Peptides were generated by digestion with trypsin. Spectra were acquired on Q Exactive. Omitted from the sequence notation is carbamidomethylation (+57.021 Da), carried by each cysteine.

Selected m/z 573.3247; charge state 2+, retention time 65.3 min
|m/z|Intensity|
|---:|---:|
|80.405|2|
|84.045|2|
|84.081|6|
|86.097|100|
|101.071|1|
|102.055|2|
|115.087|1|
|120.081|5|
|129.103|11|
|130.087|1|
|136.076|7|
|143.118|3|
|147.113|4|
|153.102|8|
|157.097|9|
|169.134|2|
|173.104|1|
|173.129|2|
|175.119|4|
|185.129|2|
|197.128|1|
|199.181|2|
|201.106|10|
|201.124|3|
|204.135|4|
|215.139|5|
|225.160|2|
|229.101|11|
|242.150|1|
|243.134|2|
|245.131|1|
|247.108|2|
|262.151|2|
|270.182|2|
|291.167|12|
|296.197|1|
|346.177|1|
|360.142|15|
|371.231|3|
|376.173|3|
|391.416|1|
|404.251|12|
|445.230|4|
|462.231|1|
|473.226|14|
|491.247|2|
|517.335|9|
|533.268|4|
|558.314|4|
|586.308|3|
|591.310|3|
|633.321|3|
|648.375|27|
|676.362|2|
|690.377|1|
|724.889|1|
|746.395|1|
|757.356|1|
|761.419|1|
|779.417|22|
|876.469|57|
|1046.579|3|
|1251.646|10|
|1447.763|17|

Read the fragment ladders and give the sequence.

Taking the precursor at m/z 573.3247 with its charge of 2+, we get a neutral mass of 1144.635 Da.

Starting from water plus a proton (19.018), the y series reads from the C-terminus:
y1 147.113: +128.095 = K
y2 204.135: +57.022 = G
y3 291.167: +87.032 = S
y4 404.251: +113.084 = L/I
y5 517.335: +113.084 = L/I
y6 648.375: +131.040 = M
y7 779.417: +131.042 = M
y8 876.469: +97.052 = P
y10 1046.579: +170.110 = possibly A + V, or G + L/I (order not shown)
Spacing between the final y ion and MH+: 99.06 = V

b ions in order from the N-terminus, measured from a proton (1.007):
b? 157.097: +156.090 = possibly R, or G + V (order not shown)
b? 270.182: +113.085 = L/I

Across the two ladders, b 157.097 to the complement of y 1046.579: 57.03 = G

It matches VGLPMMLLSGK, which is 1144.635 Da by calculation. The masses do not tell L from I, so that choice is not read from the ladders.

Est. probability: 0.99
Fragment ions: 86.097: imm(L/I), 876.469: y(8), 648.375: y(6), 779.417: y(7), 360.142: PMM internal, 473.226: LPMM internal, 291.167: y(3), 404.251: y(4), 129.103: a(2), 229.101: PM internal, 201.106: PM-CO internal, 157.097: b(2), 517.335: y(5), 84.081: imm(K-NH3), 204.135: y(2), 147.113: y(1), 586.308: PMMLL internal, 1046.579: y(10), 371.231: LLSG internal, 201.124: LS internal, 376.173: MML internal, 270.182: b(3), 173.129: LS-CO internal, 245.131: ML internal, 130.087: y(1)-NH3